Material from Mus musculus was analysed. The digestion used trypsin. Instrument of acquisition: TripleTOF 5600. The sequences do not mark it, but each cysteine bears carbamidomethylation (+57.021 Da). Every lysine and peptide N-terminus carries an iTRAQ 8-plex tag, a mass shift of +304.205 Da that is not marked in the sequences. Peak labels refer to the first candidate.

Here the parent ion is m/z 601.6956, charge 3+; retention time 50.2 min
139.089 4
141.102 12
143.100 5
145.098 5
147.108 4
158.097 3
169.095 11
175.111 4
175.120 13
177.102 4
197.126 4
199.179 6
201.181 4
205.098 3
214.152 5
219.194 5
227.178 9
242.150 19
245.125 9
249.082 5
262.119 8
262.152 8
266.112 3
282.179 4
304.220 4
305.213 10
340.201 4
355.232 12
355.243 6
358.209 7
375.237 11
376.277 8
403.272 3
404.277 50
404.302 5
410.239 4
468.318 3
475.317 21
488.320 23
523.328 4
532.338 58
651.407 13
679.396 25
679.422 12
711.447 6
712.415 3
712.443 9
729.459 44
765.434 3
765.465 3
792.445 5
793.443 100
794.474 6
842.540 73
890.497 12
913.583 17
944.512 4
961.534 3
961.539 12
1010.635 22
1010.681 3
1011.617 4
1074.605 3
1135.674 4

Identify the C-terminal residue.
The residue is arginine (R).

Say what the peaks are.
141.102 int(PA-CO), 169.095 int(PA), 175.120 y1, 177.102 int(GF-CO), 205.098 int(GF), 214.152 int(LQ-CO), 242.150 int(LQ), 245.125 y2-NH3, 262.119 int(FN), 262.152 y2, 282.179 int(PAL), 305.213 intact tag, 355.232 int(LQL), 358.209 y3-NH3, 375.237 y3, 404.277 b1, 410.239 int(PALQ), 468.318 int(LQLI), 475.317 b2, 488.320 y4, 532.338 b3, 651.407 a4, 679.396 b4, 711.447 y6-H2O, 712.443 y6-NH3, 729.459 y6, 793.443 b5, 842.540 y7, 890.497 b6, 913.583 y8, 944.512 b7-NH3, 961.539 b7, 1010.635 y9, 1074.605 b8

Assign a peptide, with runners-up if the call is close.
VAGFNPALQLILSR
Estimated probability: 0.99

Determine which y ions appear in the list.
y1, y2, y3, y4, y6, y7, y8 and y9.

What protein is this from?
Torsin-1A-interacting protein 2, isoform IFRG15 (Tor1aip2, Q9ER81), residues 105 to 118.

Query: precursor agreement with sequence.
Taking 601.6980 as the calculated m/z, the error equals -4.0 ppm.